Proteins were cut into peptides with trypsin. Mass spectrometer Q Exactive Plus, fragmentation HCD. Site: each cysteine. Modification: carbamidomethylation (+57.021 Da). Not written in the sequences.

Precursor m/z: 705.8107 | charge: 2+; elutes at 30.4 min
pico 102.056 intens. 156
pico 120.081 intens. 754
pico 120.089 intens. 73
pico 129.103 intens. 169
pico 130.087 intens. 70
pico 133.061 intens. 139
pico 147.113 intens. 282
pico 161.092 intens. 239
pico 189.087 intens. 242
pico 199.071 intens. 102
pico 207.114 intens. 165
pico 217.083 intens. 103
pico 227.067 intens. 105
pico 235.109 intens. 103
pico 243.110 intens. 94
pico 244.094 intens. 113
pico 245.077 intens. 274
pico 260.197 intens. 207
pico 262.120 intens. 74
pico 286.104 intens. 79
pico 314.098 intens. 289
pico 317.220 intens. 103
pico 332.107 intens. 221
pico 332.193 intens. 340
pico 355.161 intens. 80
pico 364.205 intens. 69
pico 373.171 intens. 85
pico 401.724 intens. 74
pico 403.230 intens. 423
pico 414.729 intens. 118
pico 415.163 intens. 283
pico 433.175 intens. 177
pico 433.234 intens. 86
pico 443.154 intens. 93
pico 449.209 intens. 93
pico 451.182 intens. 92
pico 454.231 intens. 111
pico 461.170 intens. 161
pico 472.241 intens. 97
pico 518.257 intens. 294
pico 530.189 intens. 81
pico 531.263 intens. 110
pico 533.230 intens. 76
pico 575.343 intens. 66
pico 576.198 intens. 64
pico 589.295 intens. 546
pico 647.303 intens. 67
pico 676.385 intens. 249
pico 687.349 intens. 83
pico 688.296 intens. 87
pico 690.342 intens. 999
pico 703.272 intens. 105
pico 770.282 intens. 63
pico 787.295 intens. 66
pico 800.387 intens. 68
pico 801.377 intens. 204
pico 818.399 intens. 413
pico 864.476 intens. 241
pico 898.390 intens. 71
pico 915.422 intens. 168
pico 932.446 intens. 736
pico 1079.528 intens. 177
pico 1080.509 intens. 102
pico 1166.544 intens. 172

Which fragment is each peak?
y1 +K (147.11), y3 +GQ (332.19), y4 +A (403.23), y5 +D (518.26), y6 +A (589.30), y7 +T (690.34), y8 +Q (818.40), y9 +N (932.45), y11 +SF (1166.54), b2 +ED (245.08), b3 +S (332.11), y1-18 (129.10), y1-17 (130.09), y8-18 (800.39), y8-17 (801.38), y9-17 (915.42), b2-18 (227.07), b3-18 (314.10), b4-18 (461.17), b5-17 (576.20), b6-18 (703.27), a1 (102.06), a2 (217.08), int(SF-28) (207.11), int(SF) (235.11), int(NQ) (243.11), int(DAG) (244.09), int(FN) (262.12), immonium F (120.08)

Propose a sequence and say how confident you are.
EDSFNQTADAGQK [high, 99%]